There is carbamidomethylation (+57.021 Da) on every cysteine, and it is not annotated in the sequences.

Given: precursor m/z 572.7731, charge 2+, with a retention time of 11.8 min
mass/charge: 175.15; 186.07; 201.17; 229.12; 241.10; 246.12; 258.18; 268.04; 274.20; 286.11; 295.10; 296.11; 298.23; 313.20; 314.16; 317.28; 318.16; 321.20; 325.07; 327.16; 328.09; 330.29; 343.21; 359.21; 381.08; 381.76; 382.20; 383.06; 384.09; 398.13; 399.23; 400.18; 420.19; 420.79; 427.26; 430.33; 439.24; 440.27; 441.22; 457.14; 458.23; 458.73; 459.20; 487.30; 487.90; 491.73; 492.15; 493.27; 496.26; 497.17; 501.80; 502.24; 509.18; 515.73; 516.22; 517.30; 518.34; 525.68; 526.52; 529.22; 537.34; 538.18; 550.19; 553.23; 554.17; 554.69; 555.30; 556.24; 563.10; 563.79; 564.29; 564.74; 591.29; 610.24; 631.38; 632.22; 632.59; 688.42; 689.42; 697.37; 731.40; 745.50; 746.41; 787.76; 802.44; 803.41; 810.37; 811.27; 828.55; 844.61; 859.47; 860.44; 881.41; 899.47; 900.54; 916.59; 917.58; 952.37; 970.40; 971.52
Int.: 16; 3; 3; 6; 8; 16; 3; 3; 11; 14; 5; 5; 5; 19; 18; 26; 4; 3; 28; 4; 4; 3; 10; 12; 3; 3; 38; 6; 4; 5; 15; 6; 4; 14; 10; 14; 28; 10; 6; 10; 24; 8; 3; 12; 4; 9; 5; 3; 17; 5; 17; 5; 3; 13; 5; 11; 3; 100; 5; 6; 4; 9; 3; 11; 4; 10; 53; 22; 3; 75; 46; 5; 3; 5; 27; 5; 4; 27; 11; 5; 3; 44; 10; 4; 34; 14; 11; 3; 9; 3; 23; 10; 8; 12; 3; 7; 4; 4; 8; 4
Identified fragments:
mz,ion
175.15,y1
246.12,y2
317.28,y3
430.33,y4
517.30,y5
631.38,y7
688.42,y8
745.50,y9
802.44,y10
859.47,y11
916.59,y12
487.30,y13++
286.11,b5
343.21,b6
457.14,b8
899.47,b14
970.40,b15
268.04,b5-H2O
325.07,b6-H2O
382.20,b7-H2O
439.24,b8-H2O
496.26,b9-H2O
553.23,b10-H2O
610.24,b11-H2O
697.37,b12-H2O
810.37,b13-H2O
881.41,b14-H2O
952.37,b15-H2O
201.17,a4
258.18,a5
563.79,p-H2O++
383.06,b7-H2O isotope
440.27,b8-H2O isotope
497.17,b9-H2O isotope
518.34,y5 isotope
554.17,b10-H2O isotope
632.22,y7 isotope
689.42,y8 isotope
746.41,y9 isotope
803.41,y10 isotope
811.27,b13-H2O isotope
860.44,y11 isotope
900.54,b14 isotope
917.58,y12 isotope
971.52,b15 isotope
Plausible peptides:
- GGGGGGGGGGGSLAAR (0.99)
Modified residues: none
Elemental formula: C43H73N19O18
Theoretical neutral mass: 1143.5381 Da
Cleavages seen: 12 of 15
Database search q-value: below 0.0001
Protein's organism: Prymnesium parvum
Order not fixed by the main ion series: none

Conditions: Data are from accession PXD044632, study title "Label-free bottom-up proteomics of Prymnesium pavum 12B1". The material is from Prymnesium parvum. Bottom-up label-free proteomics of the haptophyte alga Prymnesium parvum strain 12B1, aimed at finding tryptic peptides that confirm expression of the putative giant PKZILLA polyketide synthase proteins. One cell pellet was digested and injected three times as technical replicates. Recorded for this sample: strain: 12B1; material: lyophilized cell pellet; extract: tryptic peptides (urea/SDS lysate). Digested with trypsin. Spectra were acquired by CID fragmentation; the instrument was Orbitrap Fusion. The fragment scans are low resolution (about ±0.5 m/z).